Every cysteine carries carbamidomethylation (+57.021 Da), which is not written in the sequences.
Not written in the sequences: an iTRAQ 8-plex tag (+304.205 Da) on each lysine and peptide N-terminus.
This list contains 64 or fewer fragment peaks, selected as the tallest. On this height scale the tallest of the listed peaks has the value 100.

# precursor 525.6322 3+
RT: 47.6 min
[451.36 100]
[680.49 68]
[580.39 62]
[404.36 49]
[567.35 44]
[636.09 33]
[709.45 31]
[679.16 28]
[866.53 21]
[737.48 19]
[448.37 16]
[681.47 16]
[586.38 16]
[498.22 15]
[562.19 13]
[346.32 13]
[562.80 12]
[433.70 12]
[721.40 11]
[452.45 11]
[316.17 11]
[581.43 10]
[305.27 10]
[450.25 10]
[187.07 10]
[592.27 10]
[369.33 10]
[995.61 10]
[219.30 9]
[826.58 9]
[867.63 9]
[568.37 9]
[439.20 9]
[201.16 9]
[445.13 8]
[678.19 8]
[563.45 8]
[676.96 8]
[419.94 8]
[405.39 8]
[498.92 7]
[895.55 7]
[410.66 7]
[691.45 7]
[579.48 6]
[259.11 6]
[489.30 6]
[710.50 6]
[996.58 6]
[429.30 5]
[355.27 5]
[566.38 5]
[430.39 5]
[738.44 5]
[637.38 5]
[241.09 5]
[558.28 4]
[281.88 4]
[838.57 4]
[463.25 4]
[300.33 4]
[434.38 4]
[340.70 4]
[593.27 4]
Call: VYIGEEEK (prob. 99%)
Chemical formula: C57[13C]14H115N15[15N]2O22 | Calculated mass: 1573.8813 Da | Bonds covered: 7 of 7 | Protein: Phosphatidylinositol 5-phosphate 4-kinase type-2 gamma (Pip4k2c, O88370) | Order not fixed by the main ion series: none
Interpreted peaks:
[451.36 100] "y1"
[680.49 68] "b3"
[580.39 62] "y2"
[404.36 49] "b1"
[567.35 44] "b2"
[636.09 33] "none"
[709.45 31] "y3"
[679.16 28] "none"
[866.53 21] "b5"
[737.48 19] "b4"
[448.37 16] "y5(2+)"
[681.47 16] "b3+i"
[586.38 16] "y7(2+)"
[498.22 15] "b6(2+)"
[562.19 13] "none"
[346.32 13] "none"
[562.80 12] "b7(2+)"
[433.70 12] "b5(2+)"
[721.40 11] "none"
[452.45 11] "y1+i"
[316.17 11] "none"
[581.43 10] "y2+i"
[305.27 10] "none"
[450.25 10] "none"
[187.07 10] "none"
[592.27 10] "none"
[369.33 10] "b4(2+)"
[995.61 10] "b6"
[219.30 9] "none"
[826.58 9] "none"
[867.63 9] "b5+i"
[568.37 9] "b2+i"
[439.20 9] "none"
[201.16 9] "none"
[445.13 8] "none"
[678.19 8] "none"
[563.45 8] "none"
[676.96 8] "none"
[419.94 8] "y4(2+)"
[405.39 8] "b1+i"
[498.92 7] "none"
[895.55 7] "y5"
[410.66 7] "none"
[691.45 7] "y3-H2O"
[579.48 6] "none"
[259.11 6] "none"
[489.30 6] "b6-H2O(2+)"
[710.50 6] "y3+i"
[996.58 6] "b6+i"
[429.30 5] "none"
[355.27 5] "y3(2+)"
[566.38 5] "none"
[430.39 5] "none"
[738.44 5] "b4+i"
[637.38 5] "none"
[241.09 5] "none"
[558.28 4] "none"
[281.88 4] "none"
[838.57 4] "y4"
[463.25 4] "none"
[300.33 4] "none"
[434.38 4] "none"
[340.70 4] "none"
[593.27 4] "none"

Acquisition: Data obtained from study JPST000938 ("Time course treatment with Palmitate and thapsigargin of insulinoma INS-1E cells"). The sample analysed here came from Rattus rattus. Digestion: trypsin. Fragmentation by CID; spectra measured on LTQ Orbitrap Velos. MS2 resolution: low (0.5 m/z tolerance).